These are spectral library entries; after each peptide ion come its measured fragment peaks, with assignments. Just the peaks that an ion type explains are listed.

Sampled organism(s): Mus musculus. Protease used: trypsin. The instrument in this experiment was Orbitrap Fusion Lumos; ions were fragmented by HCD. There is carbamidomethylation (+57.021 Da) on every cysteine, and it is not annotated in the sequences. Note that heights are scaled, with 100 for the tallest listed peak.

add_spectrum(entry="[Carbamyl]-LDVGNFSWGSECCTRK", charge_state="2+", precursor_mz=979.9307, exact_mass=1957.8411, peak_list={120.08: (16, "F immonium"), 129.10: (19, "a1"), 147.11: (9, "y1"), 157.10: (22, "b1"), 271.14: (14, "int(VGN)"), 272.12: (68, "b2"), 343.20: (31, "a3"), 371.19: (45, "b3"), 428.22: (21, "b4"), 542.25: (14, "b5"), 689.32: (14, "b6"), 724.33: (16, "y5"), 794.84: (33, "y13^2"), 844.37: (50, "y14^2"), 901.89: (26, "y15^2"), 940.40: (25, "y7"), 971.41: (34, "precursor-NH3^2"), 997.42: (100, "y8"), 1166.49: (14, "y9-NH3"), 1183.49: (61, "y9"), 1270.53: (84, "y10"), 1417.60: (34, "y11"), 1588.67: (61, "y13")})
Posterior probability: 90%